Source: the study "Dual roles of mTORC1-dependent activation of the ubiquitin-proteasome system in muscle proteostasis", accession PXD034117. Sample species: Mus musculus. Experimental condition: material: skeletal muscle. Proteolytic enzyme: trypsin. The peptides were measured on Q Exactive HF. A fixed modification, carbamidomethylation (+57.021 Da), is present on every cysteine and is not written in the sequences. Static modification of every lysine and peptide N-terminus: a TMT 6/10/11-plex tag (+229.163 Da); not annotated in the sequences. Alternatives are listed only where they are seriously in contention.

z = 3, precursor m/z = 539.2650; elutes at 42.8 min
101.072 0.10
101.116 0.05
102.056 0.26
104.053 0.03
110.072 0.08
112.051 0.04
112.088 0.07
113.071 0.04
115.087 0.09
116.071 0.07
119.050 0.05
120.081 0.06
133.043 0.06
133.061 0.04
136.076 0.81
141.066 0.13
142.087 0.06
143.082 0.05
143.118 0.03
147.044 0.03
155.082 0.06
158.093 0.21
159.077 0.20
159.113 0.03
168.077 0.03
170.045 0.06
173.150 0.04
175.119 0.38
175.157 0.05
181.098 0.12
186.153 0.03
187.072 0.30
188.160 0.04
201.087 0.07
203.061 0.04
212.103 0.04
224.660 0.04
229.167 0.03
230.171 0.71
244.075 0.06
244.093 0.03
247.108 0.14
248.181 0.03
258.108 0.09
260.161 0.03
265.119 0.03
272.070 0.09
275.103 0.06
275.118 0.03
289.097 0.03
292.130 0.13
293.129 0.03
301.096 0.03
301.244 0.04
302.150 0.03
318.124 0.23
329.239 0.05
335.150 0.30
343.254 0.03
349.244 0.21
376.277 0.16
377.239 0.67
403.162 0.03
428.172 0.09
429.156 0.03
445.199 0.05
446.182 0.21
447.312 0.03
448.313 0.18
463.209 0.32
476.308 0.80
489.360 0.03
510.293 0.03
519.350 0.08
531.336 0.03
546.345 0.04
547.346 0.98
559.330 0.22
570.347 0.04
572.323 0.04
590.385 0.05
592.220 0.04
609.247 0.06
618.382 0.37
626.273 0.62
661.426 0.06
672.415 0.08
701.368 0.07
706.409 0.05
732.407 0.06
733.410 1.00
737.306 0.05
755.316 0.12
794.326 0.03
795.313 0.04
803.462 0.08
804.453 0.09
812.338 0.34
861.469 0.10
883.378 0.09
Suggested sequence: FVAADAGEYQCR
Confidence: 0.99
Modifications: only the fixed ones
Chemical formula: C67[13C]4H107N18[15N]O22S
Share of listed intensity explained: 77%
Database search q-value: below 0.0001
From protein: Titin (Ttn, A2ASS6)
Neutral mass: 1614.773 Da
Residues the ladder does not order: none
Fragment annotation: 733.410 b5, 547.346 b3, 136.076 imm Y, 476.308 b2, 230.171 tag ion, 377.239 b1, 626.273 y4, 175.119 y1, 618.382 b4, 812.338 y6, 463.209 y3, 335.150 y2, 187.072 int. AD, 102.056 imm E, 318.124 y2-NH3, 446.182 y3-NH3, 349.244 a1, 158.093 y1-NH3, 159.077 int. AD-CO, 448.313 a2, 292.130 int. YQ, 755.316 y5, 861.469 b7, 101.072 imm Q, 883.378 y7, 804.453 b6, 258.108 int. AAD, 115.087 int. AA-CO, 519.350 a3, 112.088 imm R-NH3, 120.081 imm F, 133.043 imm C(cam), 609.247 y4-NH3, 737.306 y5-H2O, 143.082 int. AA, 590.385 a4, 445.199 y3-H2O, 795.313 y6-NH3, 168.077 y2^2+, 794.326 y6-H2O, 289.097 int. QC, 244.093 int. DAG